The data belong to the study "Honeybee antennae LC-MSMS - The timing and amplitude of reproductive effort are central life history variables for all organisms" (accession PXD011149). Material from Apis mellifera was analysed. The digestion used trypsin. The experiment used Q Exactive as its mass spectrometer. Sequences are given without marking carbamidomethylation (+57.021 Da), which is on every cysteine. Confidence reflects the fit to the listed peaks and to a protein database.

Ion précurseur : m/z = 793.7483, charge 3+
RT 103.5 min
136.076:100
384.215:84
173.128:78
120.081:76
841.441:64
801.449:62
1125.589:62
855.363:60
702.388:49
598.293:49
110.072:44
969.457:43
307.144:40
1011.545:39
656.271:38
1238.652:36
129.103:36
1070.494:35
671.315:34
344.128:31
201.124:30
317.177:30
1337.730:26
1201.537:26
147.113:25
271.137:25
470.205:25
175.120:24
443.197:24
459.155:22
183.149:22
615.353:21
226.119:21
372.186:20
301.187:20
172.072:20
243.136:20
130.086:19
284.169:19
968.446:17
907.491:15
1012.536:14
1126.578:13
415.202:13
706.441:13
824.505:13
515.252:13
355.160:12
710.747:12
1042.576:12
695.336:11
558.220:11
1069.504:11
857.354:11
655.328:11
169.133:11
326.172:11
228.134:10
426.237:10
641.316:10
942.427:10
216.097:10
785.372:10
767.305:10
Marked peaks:
| m/z | ion |
|---|---|
| 110.072 | immonium H |
| 129.103 | y(1)-H2O |
| 130.086 | y(1)-NH3 |
| 147.113 | y(1) |
| 173.128 | a(2) |
| 201.124 | b(2) |
| 271.137 | GNV internal |
| 284.169 | y(2) |
| 326.172 | IDP internal |
| 344.128 | DPM internal |
| 355.160 | b(4)-NH3 |
| 372.186 | b(4) |
| 443.197 | PMDV internal |
| 459.155 | DPMD internal |
| 641.316 | y(5) |
| 841.441 | y(7) |
| 1011.545 | y(9) |
| 1125.589 | y(10) |
| 1238.652 | y(11) |
| 1337.730 | y(12) |
Peptide call: SLGNVIDPMDVINGISLEDLHK (0.90)
Modifications: none
Formula: C103H171N27O35S
Theoretical neutral mass: 2378.2152 Da
Bond coverage: 10 of 21
Source protein: Valine--tRNA ligase (LOC411734, A0A7M7GUB1)
Protein positions: 652-673
Observed mass: 2378.223 Da
Stretches of unproven order: S1-L2, G3-N4, V5-D10, G14-I15, S16-L17, E18-L20